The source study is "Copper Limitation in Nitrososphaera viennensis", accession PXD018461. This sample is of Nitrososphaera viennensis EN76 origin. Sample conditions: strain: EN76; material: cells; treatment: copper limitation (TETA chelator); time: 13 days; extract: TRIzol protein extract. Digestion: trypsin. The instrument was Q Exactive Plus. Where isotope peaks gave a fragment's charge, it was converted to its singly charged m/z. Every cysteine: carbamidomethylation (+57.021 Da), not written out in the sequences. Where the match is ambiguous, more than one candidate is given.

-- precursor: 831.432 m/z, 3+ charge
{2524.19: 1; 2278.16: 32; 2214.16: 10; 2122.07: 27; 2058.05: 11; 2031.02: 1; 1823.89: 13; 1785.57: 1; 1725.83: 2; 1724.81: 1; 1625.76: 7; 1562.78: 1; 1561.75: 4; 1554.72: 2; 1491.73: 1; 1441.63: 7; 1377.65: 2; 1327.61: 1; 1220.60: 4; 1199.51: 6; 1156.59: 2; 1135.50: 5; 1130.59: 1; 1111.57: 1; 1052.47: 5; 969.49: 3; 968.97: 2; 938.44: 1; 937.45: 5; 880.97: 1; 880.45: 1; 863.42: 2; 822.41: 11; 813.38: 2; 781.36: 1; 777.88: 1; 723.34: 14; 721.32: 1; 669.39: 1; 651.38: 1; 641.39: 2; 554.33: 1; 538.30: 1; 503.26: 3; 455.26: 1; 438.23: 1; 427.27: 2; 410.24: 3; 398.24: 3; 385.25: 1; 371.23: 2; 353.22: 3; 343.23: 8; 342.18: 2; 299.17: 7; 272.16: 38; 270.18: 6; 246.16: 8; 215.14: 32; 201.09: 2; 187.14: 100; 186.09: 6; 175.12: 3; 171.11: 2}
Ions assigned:
| m/z | ion |
|---|---|
| 175.12 | y1+ +R |
| 246.16 | y2+ +A |
| 503.26 | y4+ +QE |
| 723.34 | y6+ +GY |
| 822.41 | y7+ +V |
| 937.45 | y8+ +D |
| 1052.47 | y9+ +D |
| 1199.51 | y10+ +M(+15.99) |
| 1327.61 | y11+ +K |
| 1441.63 | y12+ +N |
| 721.32 | y12++ |
| 1554.72 | y13+ +L |
| 777.88 | y13++ |
| 1625.76 | y14+ +A |
| 813.38 | y14++ |
| 1724.81 | y15+ +V |
| 1823.89 | y16+ +V |
| 2122.07 | y19+ +GQI |
| 2278.16 | y21+ +GV |
| 215.14 | b2+ +TL |
| 272.16 | b3+ +G |
| 371.23 | b4+ +V |
| 669.39 | b7+ +GQI |
| 1135.50 | y10-CH4SO+ |
| 2058.05 | y19-CH4SO+ |
| 2214.16 | y21-CH4SO+ |
| 1130.59 | y21-H2O++ |
| 353.22 | b4-H2O+ |
| 410.24 | b5-H2O+ |
| 538.30 | b6-H2O+ |
| 651.38 | b7-H2O+ |
| 187.14 | a2+ |
| 343.23 | a4+ |
| 641.39 | a7+ |
| 171.11 | internal LG |
| 186.09 | internal GQ |
| 201.09 | internal EA |
| 270.18 | internal LGV |
| 299.17 | internal GQI |
| 342.18 | internal GVGQ |
| 398.24 | internal VGQI |
| 427.27 | internal ALNK |
Best hit: TLGVGQIVVALNKM(+15.99)DDVGYQEAR (confidence 0.99)
Modified residues: oxidation on M14
Intensity explained: 91%
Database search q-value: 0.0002
Species: Nitrososphaera viennensis
Residues whose order the peaks leave open: T1-L2, G5-I7, G18-Y19, Q20-E21